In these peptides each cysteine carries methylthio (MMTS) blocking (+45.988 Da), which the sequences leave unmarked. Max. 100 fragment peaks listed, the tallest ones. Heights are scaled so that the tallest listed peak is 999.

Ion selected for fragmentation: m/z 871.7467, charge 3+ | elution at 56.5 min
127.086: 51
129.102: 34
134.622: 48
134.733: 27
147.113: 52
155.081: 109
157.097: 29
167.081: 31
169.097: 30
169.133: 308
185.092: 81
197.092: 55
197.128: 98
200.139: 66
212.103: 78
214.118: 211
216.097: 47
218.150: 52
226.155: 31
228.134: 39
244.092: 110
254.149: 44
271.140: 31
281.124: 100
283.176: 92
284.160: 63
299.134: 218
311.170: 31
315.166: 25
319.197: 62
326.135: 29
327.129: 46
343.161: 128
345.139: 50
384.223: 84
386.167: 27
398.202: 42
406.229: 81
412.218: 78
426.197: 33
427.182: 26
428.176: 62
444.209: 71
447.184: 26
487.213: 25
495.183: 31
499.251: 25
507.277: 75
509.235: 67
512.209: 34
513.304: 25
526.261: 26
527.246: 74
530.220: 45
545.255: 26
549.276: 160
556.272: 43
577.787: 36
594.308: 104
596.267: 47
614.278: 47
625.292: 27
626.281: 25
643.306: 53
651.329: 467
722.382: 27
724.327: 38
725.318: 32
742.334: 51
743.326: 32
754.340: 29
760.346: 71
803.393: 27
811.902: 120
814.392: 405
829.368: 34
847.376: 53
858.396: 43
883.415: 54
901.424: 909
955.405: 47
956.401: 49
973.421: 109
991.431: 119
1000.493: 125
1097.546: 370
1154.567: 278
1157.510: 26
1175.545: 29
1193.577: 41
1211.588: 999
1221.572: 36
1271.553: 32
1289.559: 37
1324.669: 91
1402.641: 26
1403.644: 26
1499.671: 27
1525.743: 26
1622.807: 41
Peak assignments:
147.113: y1
218.150: y2
319.197: y3
406.229: y4
507.277: y5
594.308: y6
651.329: y7
814.392: y8
901.424: y9
1000.493: y10
1097.546: y11
549.276: y11²⁺
1154.567: y12
577.787: y12²⁺
1211.588: y13
1324.669: y14
1525.743: y16
1622.807: y17
811.902: y17²⁺
214.118: b2
343.161: b3
444.209: b4
545.255: b5
760.346: b7
847.376: b8
991.431: b10
1289.559: b13
1402.641: b14
129.102: y1-H2O
200.139: y2-H2O
883.415: y9-H2O
1193.577: y13-H2O
803.393: y17-NH3²⁺
197.092: b2-NH3
326.135: b3-NH3
426.197: b4-H2O
427.182: b4-NH3
527.246: b5-H2O
614.278: b6-H2O
742.334: b7-H2O
743.326: b7-NH3
829.368: b8-H2O
973.421: b10-H2O
1157.510: b12-H2O
1271.553: b13-H2O
1499.671: b16-NH3
315.166: a3
127.086: internal GP-CO
155.081: internal GP
157.097: internal SP-CO
167.081: internal SP-H2O
169.133: internal PV-CO
185.092: internal SP
197.128: internal PV
212.103: internal GGP
216.097: internal SQ
228.134: internal NI
244.092: internal NE
254.149: internal GPV
281.124: internal PSN-H2O
284.160: internal PVS
299.134: internal PSN
311.170: internal GGPV
327.129: internal NET-H2O
345.139: internal NET
386.167: internal SPSN
412.218: internal PSNI
526.261: internal PSNIGG
1403.644: b14 13C
Suggested sequence: VNETTSQSGSPSNIGGPVSYGSTSTAK
Confidence in the match: secure, 99%
PTMs: none
Precursor error: -0.7 ppm
Explained intensity: 86%
Bond coverage: 22 of 26
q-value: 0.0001

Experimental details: The sample originates from Marchantia polymorpha. Proteolytic enzyme: trypsin. Spectra were acquired by HCD fragmentation; the instrument was Orbitrap Exploris 480.